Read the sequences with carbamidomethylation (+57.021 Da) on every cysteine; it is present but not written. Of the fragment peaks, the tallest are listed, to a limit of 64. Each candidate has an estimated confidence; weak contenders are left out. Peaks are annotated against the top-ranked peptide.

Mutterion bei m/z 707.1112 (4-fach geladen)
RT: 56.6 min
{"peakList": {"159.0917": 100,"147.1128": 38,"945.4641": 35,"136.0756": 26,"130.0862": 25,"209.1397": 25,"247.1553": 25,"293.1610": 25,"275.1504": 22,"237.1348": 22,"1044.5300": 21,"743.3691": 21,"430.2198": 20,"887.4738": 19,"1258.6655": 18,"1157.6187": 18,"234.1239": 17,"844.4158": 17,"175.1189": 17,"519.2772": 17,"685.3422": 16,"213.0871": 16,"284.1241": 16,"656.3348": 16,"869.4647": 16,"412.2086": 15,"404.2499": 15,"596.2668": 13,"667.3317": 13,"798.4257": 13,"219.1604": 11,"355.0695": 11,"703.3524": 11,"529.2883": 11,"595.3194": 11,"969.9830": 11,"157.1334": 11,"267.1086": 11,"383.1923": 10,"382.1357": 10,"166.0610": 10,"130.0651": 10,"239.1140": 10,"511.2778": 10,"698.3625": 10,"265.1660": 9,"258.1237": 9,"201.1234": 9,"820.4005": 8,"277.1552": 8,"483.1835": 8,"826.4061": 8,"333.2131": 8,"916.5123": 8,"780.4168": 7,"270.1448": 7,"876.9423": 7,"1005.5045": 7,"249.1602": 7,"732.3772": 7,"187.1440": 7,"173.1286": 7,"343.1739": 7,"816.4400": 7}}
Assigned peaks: 147.1128 is y1 +K | 333.2131 is y3 +SV | 404.2499 is y4 +A | 519.2772 is y5 +D | 656.3348 is y6 +H | 743.3691 is y7 +S | 844.4158 is y8 +T | 945.4641 is y9 +T | 1044.5300 is y10 +V | 1157.6187 is y11 +L | 1258.6655 is y12 +T | 698.3625 is y13^2 +H | 820.4005 is y15^2 +DE | 876.9423 is y16^2 +L | 969.9830 is y17^2 +W | 1005.5045 is y18^2 +A | 293.1610 is b2 +(ac)-LH | 430.2198 is b3 +H | 529.2883 is b4 +V | 703.3524 is b6 +SS | 816.4400 is b7 +L | 887.4738 is b8 +A | 130.0862 is y1-17 | 826.4061 is y8-18 | 275.1504 is b2-18 | 412.2086 is b3-18 | 511.2778 is b4-18 | 685.3422 is b6-18 | 343.1739 is b6-18^2 | 798.4257 is b7-18 | 869.4647 is b8-18 | 265.1660 is a2 | 173.1286 is int SL-28 | 201.1234 is int SL | 209.1397 is int HV-28 | 237.1348 is int HV | 239.1140 is int HT | 258.1237 is int AW | 267.1086 is int EH | 382.1357 is int DEH | 483.1835 is int DEHT | 159.0917 is immonium W
Suggested sequence: (ac)-LHHVSSLAWLDEHTLVTTSHDASVK
Reliability: 99%
Other contenders: none
Modified residues: acetylation on the N-terminus
Chemical formula: C125H193N35O40
Cleavages seen: 20 of 24
Source protein: WD repeat-containing protein 1 (WDR1, O75083)
Position in protein: 576-600
Measured neutral mass: 2824.416 Da
Order not shown by the fragments: L1-H2, D11-E12, S23-V24

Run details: Sampled organism(s): Homo sapiens. The sample: clinical group: histologically normal; time: fetal; material: heart; extract: SDS-PAGE gel protein fractionation; method: gel fractionation, LTQ Orbitrap Velos; fraction: 14. The proteins had been digested by trypsin. Fragmentation: HCD.